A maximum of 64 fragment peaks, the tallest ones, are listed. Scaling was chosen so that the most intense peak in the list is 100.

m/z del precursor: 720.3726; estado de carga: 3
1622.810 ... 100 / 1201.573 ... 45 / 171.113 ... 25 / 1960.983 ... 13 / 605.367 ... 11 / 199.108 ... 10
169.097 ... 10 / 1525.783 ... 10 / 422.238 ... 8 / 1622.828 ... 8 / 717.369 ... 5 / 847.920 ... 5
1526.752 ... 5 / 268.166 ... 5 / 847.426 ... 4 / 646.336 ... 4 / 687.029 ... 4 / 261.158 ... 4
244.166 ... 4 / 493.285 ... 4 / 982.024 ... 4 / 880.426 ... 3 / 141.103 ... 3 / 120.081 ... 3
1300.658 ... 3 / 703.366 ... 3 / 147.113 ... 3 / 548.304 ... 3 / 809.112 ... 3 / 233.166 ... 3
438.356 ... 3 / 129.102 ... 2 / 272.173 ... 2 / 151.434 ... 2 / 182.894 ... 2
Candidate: TPPAVAPPQVPSHYAPNYPR [0.99]
Chemical formula: C100H147N27O27 | Calculated mass: 2158.0960 Da | Matched intensity: 79% | Bond coverage: 10 of 19 | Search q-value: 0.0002 | Precursor neutral mass: 2158.096 Da
Peak labels: [(272.173, "y2"), (646.336, "y5"), (717.369, "y6"), (880.426, "y7"), (1201.573, "y10"), (1300.658, "y11"), (1525.783, "y13"), (1622.810, "y14"), (847.426, "y15 2+"), (1960.983, "y18"), (199.108, "b2"), (171.113, "a2"), (268.166, "a3"), (141.103, "int. PA-CO"), (169.097, "int. PA"), (422.238, "int. PPQV"), (847.920, "y15 2+ 13C")]

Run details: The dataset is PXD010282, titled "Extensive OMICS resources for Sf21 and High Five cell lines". The study's record names Spodoptera frugiperda and Trichoplusia ni. Experimental condition: strain: High Five; material: cells; extract: tryptic peptides, high pH reversed-phase prefractionated; method: MaxQuant Andromeda peak list, HCD FTMS. The peptides come from proteins digested with trypsin. Fragments with a clear isotope pattern were recalculated as singly charged ions.